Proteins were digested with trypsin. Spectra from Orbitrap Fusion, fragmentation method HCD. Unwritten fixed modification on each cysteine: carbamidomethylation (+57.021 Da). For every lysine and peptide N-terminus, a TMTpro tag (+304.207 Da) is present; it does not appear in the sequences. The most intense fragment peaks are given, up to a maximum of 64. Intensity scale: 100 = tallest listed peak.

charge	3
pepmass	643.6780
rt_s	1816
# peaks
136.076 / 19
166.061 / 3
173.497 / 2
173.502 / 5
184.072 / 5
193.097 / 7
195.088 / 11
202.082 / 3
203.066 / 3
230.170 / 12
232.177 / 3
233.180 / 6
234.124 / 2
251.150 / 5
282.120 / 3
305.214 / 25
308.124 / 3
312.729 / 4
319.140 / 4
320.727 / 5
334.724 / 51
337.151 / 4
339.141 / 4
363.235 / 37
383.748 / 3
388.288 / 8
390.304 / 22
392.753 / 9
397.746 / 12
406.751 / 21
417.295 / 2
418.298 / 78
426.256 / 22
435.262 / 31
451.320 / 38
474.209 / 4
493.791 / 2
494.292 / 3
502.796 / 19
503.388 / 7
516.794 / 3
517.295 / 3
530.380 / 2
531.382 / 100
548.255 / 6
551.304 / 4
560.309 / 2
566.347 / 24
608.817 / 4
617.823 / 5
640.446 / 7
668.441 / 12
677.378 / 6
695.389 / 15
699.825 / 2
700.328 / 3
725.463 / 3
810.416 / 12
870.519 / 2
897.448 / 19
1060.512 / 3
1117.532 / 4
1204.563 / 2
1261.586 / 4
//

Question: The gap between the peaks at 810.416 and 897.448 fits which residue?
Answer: The spacing of 87.032 matches serine (S), whose residue mass is 87.032.

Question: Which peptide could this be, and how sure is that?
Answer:
#1 IIHGSGYSDEDK (prob. 99%)

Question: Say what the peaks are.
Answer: 531.38 (b2) | 418.30 (b1) | 334.72 (b3^2) | 451.32 (y1) | 363.24 (b4^2) | 435.26 (b6^2) | 305.21 (tag ion) | 566.35 (y2) | 390.30 (a1) | 426.26 (b6-H2O^2) | 406.75 (b5^2) | 136.08 (immonium Y) | 897.45 (y5) | 695.39 (y3) | 668.44 (b3) | 810.42 (y4) | 397.75 (b5-H2O^2) | 195.09 (int. HG) | 640.45 (a3) | 503.39 (a2) | 677.38 (y3-H2O) | 617.82 (b9^2) | 251.15 (int. IH) | 184.07 (int. GSG-H2O) | 339.14 (int. HGSG) | 1117.53 (y7) | 1261.59 (y9) | 608.82 (b9-H2O^2) | 551.30 (b8-H2O^2) | 725.46 (b4) | 517.30 (b7^2+i) | 516.79 (b7^2) | 202.08 (int. GSG) | 203.07 (int. SD) | 308.12 (int. SGY) | 700.33 (y10^2+i) | 282.12 (int. HGS) | 1060.51 (y6) | 1204.56 (y8) | 560.31 (b8^2) | 699.83 (y10^2)

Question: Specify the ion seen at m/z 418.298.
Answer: At m/z 418.298: b1, corresponding to the first residue (I), charge 1+.

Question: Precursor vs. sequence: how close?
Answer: By calculation the m/z is 643.6785, which means an error of -0.8 ppm.

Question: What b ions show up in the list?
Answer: b1, b2, b3, b4, b5, b6, b7, b8 and b9.

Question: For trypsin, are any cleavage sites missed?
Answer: Missed cleavages: none.